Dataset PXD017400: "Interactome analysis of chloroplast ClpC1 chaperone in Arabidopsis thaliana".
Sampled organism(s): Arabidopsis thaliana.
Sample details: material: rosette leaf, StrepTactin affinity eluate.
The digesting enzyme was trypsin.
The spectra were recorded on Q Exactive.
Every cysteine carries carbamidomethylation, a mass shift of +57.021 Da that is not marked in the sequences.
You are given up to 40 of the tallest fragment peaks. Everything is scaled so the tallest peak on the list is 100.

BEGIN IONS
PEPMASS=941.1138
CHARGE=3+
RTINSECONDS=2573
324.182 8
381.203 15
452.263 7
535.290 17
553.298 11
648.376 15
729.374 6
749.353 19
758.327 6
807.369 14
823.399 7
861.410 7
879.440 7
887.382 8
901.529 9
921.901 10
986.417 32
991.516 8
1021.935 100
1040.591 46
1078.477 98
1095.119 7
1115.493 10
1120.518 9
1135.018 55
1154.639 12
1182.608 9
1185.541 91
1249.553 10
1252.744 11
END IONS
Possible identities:
* (pyro)-QLVGATLLAEDDDRPELDEGEFYSR [90%]
Formula: C122H185N31O46
Theoretical neutral mass: 2820.3090 Da
Bond coverage: 10 of 24
Order not shown by the fragments: Q1-V3, G4-A5, R14-E16, L17-D18, E19-R25
Ion assignments: 1021.935 -> y17++, 1078.477 -> y18++, 1185.541 -> y20++, 1135.018 -> y19++, 986.417 -> y16++, 749.353 -> y12++, 535.290 -> b6-H2O, 648.376 -> b7-H2O, 553.298 -> b6, 1249.553 -> y22++, 1115.493 -> y9, 921.901 -> y15++, 887.382 -> y7